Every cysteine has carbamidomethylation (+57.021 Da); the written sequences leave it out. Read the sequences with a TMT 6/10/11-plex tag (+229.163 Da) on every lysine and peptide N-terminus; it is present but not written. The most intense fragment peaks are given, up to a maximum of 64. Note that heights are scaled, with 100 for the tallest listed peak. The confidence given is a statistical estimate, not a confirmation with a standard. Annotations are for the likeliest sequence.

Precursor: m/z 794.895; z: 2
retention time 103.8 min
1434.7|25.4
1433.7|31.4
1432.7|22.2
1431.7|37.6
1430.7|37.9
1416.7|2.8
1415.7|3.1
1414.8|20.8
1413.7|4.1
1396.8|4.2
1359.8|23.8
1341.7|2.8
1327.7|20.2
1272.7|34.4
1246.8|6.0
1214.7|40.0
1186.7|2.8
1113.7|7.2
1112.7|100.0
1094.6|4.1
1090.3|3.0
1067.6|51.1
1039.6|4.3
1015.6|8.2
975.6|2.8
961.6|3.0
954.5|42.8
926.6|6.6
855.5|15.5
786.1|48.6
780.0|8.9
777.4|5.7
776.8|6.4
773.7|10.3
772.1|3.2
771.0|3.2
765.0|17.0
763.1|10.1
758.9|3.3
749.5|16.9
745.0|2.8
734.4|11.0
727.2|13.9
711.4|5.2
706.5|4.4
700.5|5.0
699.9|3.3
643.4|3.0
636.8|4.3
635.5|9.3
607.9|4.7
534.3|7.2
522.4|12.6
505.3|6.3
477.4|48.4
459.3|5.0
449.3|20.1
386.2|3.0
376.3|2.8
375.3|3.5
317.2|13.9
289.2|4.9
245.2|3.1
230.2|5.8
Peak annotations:
375.3: y3
522.4: y4
635.5: y5
855.5: y7
1015.6: y8
1112.7: y9
1272.7: y10
636.8: y10^2
317.2: b1
477.4: b2
734.4: b4
954.5: b6
1067.6: b7
1214.7: b8
1327.7: b9
1414.8: b10
245.2: y2-NH3
505.3: y4-NH3
1094.6: y9-H2O
459.3: b2-H2O
1396.8: b10-H2O
289.2: a1
449.3: a2
706.5: a4
926.6: a6
1039.6: a7
1186.7: a8
786.1: p-H2O^2
1113.7: y9 isotope
1415.7: b10 isotope
Potential peptides:
1. SCPCGYIFISR - 99%
Formula: C67[13C]4H110N17[15N]O19S2; Monoisotopic mass: 1587.7741 Da; Protein's organism: Homo sapiens; Stretches of unproven order: G5-Y6

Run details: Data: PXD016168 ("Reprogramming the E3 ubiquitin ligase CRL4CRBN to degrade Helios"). Sample source (organism): Homo sapiens. Sample details: run type: fraction series; strain: Jurkat; material: cells; health: T-cell acute lymphoblastic leukemia cell line; time: 4 hours; tmt channels: vehicle (DMSO) x3, ALV1 1 µM, ALV2 1 µM; fraction: 20. The protease here was trypsin. Data were collected with CID fragmentation on Orbitrap Fusion Lumos. Fragments were measured at unit resolution, so match them within 0.5 m/z.